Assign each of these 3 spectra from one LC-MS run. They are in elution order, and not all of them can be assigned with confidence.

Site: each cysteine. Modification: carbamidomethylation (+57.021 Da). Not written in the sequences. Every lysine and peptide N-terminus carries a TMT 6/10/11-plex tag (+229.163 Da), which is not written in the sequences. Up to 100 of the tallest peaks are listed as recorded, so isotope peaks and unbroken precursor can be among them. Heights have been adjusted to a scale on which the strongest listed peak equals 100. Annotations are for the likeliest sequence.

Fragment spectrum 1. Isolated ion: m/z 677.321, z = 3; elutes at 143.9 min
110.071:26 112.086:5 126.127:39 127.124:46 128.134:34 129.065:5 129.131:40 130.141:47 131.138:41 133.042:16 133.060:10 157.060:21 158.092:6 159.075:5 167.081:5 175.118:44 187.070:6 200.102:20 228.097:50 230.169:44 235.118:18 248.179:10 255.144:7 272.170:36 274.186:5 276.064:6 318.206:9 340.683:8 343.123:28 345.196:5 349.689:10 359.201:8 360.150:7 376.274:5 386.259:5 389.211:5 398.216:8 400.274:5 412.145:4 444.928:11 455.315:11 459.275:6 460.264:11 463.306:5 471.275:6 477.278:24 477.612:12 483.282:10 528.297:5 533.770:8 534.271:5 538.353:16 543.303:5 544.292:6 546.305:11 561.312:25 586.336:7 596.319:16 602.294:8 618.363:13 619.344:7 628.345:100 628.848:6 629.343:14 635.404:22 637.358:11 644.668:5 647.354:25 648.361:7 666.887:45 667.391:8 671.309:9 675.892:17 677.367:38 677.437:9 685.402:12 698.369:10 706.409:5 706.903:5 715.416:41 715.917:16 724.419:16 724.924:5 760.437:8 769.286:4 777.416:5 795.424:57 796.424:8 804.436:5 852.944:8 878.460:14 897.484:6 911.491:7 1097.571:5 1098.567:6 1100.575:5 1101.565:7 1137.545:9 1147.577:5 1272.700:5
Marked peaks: 130.141 = tag reporter, 127.124 = tag reporter, 230.169 = cleaved tag, 175.118 = y1, 131.138 = tag reporter, 129.131 = tag reporter, 126.127 = tag reporter, 272.170 = y2, 128.134 = tag reporter, 647.354 = b5, 546.305 = b4, 671.309 = p-NH3^3+, 760.437 = b6, 255.144 = y2-NH3, 648.361 = b5 isotope, 459.275 = b3, 158.092 = y1-NH3, 112.086 = R-NH3 immonium, 528.297 = b4-H2O, 1147.577 = b11, 769.286 = y7
Best candidate: ASASTITGDGGIGDGST(ph)PR as its M+1 isotope 60%; alternatively ASASTITGDGGIGDGS(ph)TPR as its M+1 isotope 25%
The doubt is over which residue is modified.
Source protein: Cyclic nucleotide-binding domain-containing protein (CHLRE_07g354650v5, A0A2K3DLJ1)

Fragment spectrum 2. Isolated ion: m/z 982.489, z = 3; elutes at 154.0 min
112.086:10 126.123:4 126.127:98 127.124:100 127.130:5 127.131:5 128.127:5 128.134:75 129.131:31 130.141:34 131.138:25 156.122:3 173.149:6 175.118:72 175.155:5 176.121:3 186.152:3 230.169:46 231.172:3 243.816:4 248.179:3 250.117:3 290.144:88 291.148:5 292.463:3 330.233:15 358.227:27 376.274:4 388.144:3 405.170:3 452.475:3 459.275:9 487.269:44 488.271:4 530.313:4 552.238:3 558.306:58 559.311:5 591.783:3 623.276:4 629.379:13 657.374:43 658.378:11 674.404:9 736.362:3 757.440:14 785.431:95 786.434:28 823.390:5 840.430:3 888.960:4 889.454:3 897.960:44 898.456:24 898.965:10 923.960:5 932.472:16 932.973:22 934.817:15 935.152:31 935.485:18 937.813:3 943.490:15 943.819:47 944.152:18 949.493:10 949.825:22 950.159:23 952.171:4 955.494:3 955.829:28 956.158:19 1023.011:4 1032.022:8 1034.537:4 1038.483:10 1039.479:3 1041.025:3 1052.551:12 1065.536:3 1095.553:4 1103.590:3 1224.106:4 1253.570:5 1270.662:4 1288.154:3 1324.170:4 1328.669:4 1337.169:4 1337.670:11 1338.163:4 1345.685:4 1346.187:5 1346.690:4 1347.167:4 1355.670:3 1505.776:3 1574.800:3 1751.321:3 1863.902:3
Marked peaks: 127.124 = tag reporter, 126.127 = tag reporter, 785.431 = b5, 290.144 = y2, 128.134 = tag reporter, 175.118 = y1, 558.306 = b3, 230.169 = cleaved tag, 487.269 = b2, 897.960 = y14^2+, 657.374 = b4, 130.141 = tag reporter, 129.131 = tag reporter, 786.434 = b5 isotope, 358.227 = b1, 131.138 = tag reporter, 898.456 = y14^2+ isotope, 950.159 = p-H3PO4^3+ 2nd isotope, 932.973 = y15-H3PO4^2+ isotope, 949.825 = p-H3PO4^3+ isotope, 932.472 = y15-H3PO4^2+, 330.233 = a1, 757.440 = a5, 629.379 = a4, 1052.551 = b8-H3PO4, 658.378 = b4 isotope, 898.965 = y14^2+ 2nd isotope, 112.086 = R-NH3 immonium, 949.493 = p-H3PO4^3+, 1038.483 = y9, 459.275 = a2, 291.148 = y2 isotope, 823.390 = y7, 559.311 = b3 isotope, 1253.570 = y11, 127.130 = tag reporter, 127.131 = tag reporter, 128.127 = tag reporter, 488.271 = b2 isotope, 126.123 = tag reporter, 623.276 = y5, 888.960 = y14-H2O^2+, 1095.553 = y18-H3PO4^2+, 530.313 = a3, 889.454 = y14-H2O^2+ isotope, 388.144 = y3-NH3, 1039.479 = y9 isotope, 840.430 = y13-H2O^2+, 176.121 = y1 isotope, 231.172 = cleaved tag isotope, 736.362 = y6, 552.238 = y4, 405.170 = y3
Best candidate: QEAVQPTS(ph)PSKSQSQSLAFDDR as its M+1 isotope 90%; alternatively QEAVQPTSPS(ph)KSQSQSLAFDDR as its M+1 isotope 10%
The doubt is over which residue is modified.
PTMs: phosphorylation on S8; Source protein: Pyruvate kinase (CHLRE_05g234700v5, A0A2K3DST4); Order not fixed by the main ion series: P6-S8, P9-K11, S12-Q13, S14-Q15

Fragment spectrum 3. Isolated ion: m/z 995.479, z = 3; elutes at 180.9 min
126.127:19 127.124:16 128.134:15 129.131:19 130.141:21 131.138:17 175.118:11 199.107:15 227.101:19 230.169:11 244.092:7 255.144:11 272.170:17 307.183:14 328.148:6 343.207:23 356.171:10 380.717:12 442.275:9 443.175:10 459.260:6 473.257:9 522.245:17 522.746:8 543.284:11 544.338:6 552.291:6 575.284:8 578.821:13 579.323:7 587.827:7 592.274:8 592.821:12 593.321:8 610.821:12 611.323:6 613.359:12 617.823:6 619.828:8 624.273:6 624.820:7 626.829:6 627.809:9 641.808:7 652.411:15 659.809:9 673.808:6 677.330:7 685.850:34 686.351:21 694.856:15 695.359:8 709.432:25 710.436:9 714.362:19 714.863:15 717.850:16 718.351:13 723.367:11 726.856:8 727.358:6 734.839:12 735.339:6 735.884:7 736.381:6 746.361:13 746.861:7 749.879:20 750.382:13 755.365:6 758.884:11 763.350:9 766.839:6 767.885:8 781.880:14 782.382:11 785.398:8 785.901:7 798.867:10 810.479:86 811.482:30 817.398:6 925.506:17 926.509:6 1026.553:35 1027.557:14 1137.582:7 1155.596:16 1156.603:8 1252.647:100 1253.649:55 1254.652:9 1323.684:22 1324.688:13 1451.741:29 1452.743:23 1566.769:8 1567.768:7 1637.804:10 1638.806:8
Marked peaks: 1252.647 = y12, 810.479 = y8, 1253.649 = y12 isotope, 1026.553 = y10, 811.482 = y8 isotope, 1451.741 = y15, 709.432 = y7, 1452.743 = y15 isotope, 343.207 = y3, 1323.684 = y13, 130.141 = tag reporter, 227.101 = int(PE), 126.127 = tag reporter, 129.131 = tag reporter, 925.506 = y9, 522.245 = b7^2+, 272.170 = y2, 131.138 = tag reporter, 1155.596 = y11, 717.850 = b12-H3PO4^2+, 127.124 = tag reporter, 128.134 = tag reporter, 652.411 = y6, 199.107 = int(PE-CO), 307.183 = b4-H3PO4^2+, 781.880 = b14-H3PO4^2+, 1027.557 = y10 isotope, 746.361 = b13-H3PO4^2+, 718.351 = b12-H3PO4^2+ isotope, 1324.688 = y13 isotope, 613.359 = b4-H3PO4, 380.717 = b5-H3PO4^2+, 230.169 = cleaved tag, 782.382 = b14-H3PO4^2+ isotope, 255.144 = y2-NH3, 175.118 = y1, 1637.804 = y17, 356.171 = b4^2+, 443.175 = int(PETD), 1254.652 = y12 2nd isotope, 473.257 = b7-H3PO4^2+, 710.436 = y7 isotope, 442.275 = y4, 522.746 = b7^2+ isotope, 575.284 = b9-H3PO4^2+, 1566.769 = y16, 1638.806 = y17 isotope, 1156.603 = y11 isotope, 244.092 = int(ADG), 746.861 = b13-H3PO4^2+ isotope, 624.820 = b10-H3PO4^2+, 1137.582 = y11-H2O, 1567.768 = y16 isotope, 766.839 = b12^2+, 617.823 = y12-H2O^2+, 328.148 = int(PET), 626.829 = y12^2+, 624.273 = b9^2+, 817.398 = b15-H3PO4^2+, 673.808 = b10^2+, 926.509 = y9 isotope, 544.338 = b3
Best candidate: SARS(ph)FANM(ox)GVADGAAPETDTGPLVAPR as its M+1 isotope 99%
PTMs: phosphorylation on S4 and oxidation on M8; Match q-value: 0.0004; Source protein: Cilia- and flagella-associated protein 74 (CFAP74, D4P3R7); Order not fixed by the main ion series: S1-R3, F5-N7, M8-G9, G13-A14, P22-L23

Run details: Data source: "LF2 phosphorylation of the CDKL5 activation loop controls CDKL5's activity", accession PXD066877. Sample organism: Chlamydomonas reinhardtii. Sample details: method: TMT 6-plex, Q Exactive Plus. The proteins had been digested by trypsin. These are HCD spectra.